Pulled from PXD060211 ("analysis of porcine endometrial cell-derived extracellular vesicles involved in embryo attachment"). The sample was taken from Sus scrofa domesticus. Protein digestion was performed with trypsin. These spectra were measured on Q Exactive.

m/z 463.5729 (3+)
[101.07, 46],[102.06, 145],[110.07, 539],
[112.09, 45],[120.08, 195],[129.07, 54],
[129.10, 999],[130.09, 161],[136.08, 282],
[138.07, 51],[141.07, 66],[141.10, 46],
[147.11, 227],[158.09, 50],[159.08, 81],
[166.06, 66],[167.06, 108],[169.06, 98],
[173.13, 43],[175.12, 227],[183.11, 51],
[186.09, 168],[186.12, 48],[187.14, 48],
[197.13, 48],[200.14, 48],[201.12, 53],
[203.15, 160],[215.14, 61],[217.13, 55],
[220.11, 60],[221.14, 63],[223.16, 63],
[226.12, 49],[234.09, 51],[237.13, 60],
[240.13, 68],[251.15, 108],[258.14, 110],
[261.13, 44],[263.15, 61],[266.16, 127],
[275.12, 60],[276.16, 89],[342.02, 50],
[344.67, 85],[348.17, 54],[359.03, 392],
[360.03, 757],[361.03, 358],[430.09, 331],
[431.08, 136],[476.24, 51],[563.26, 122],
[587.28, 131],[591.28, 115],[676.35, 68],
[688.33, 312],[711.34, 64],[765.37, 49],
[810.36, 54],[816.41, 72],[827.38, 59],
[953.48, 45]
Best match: GQLHHKPGEETR, firm
Modified residues: none
Formula: C58H93N21O19
Calculated mass: 1387.6957 Da
Precursor mass error: +0.9 ppm
Order taken from the database: G1-Q2, L3-H4, G8-E10
Fragment annotation:
* 110.07 = immonium H
* 688.33 = y6
* 175.12 = y1
* 186.09 = b2
* 102.06 = immonium E
* 591.28 = y5
* 169.06 = b2-NH3
* 276.16 = y2
* 344.67 = y6++
* 816.41 = y7
* 158.09 = a2
* 101.07 = immonium Q
* 112.09 = immonium R-NH3
* 953.48 = y8